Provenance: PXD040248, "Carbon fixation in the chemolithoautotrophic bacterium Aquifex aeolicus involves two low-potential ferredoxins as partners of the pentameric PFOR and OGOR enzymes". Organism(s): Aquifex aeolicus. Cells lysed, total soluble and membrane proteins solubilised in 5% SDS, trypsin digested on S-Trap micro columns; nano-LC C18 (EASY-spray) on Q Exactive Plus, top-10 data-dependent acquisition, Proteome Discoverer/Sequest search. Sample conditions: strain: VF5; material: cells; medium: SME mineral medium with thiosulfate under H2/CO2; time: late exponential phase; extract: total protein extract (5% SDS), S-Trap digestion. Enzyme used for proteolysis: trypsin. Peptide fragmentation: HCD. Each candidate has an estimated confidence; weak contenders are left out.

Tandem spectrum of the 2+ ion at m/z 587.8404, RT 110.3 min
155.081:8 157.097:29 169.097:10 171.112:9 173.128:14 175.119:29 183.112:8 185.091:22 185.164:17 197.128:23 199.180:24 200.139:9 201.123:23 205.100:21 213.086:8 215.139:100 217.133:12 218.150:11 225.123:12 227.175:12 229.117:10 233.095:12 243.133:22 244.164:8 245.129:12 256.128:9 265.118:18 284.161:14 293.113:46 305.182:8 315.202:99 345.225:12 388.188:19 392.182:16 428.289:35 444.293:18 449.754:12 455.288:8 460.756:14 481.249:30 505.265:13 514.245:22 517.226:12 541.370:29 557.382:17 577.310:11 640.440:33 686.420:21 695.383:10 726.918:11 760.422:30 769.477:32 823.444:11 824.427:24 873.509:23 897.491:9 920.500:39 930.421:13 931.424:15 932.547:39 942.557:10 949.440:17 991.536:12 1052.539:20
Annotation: 218.150 -> y2, 315.202 -> y3, 428.289 -> y4, 541.370 -> y5, 640.440 -> y6, 769.477 -> y7, 932.547 -> y8, 243.133 -> b2, 200.139 -> y2-H2O, 201.123 -> y2-NH3, 225.123 -> b2-H2O, 388.188 -> b3-H2O, 517.226 -> b4-H2O, 215.139 -> a2, 392.182 -> int. YEV, 455.288 -> int. EVIL, 505.265 -> int. IYEV
Candidates, best first: {"EIYEVILPAK": "very strong"}
Theoretical neutral mass: 1173.6645 Da; Matched intensity: 40%; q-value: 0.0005; Protein match: Lon protease (lon, O66605); Species: Aquifex aeolicus; Observed mass: 1173.666 Da; Specificity: one end was not made by the enzyme; Order not fixed by the main ion series: E1-I2, A9-K10